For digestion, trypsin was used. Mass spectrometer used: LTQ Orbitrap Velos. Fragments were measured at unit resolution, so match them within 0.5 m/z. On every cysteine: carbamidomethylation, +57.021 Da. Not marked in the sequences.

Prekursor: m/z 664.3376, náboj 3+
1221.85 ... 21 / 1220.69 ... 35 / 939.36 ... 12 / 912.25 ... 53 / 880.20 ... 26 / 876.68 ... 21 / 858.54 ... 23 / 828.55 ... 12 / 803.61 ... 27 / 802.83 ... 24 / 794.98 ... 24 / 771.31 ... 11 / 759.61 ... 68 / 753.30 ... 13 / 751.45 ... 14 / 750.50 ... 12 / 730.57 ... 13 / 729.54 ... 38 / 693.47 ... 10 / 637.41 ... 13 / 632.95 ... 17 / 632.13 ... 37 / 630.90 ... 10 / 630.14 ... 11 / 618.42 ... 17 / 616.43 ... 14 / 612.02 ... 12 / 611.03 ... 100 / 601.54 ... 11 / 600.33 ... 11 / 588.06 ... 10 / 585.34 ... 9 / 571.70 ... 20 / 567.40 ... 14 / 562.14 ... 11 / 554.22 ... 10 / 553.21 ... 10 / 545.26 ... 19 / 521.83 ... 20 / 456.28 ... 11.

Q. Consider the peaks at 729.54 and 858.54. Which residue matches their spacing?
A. They sit 129.00 apart, and that matches glutamate (E) (residue mass 129.04).

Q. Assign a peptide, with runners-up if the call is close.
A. {"PAAM[Oxidation]SPTVPAGHEALEIAGR": "99%"}

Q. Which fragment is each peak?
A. 545.26 is y5, 729.54 is y7, 858.54 is y8, 1220.69 is y12, 611.03 is y12²⁺, 759.61 is y15²⁺, 876.68 is y17²⁺, 912.25 is y18²⁺, 771.31 is b8, 567.40 is b12²⁺, 456.28 is b5-H2O, 553.21 is b6-H2O or y11-H2O²⁺, 632.13 is b13²⁺ or y19³⁺, 939.36 is b10 or y19-NH3²⁺, 730.57 is y7+i, 1221.85 is y12+i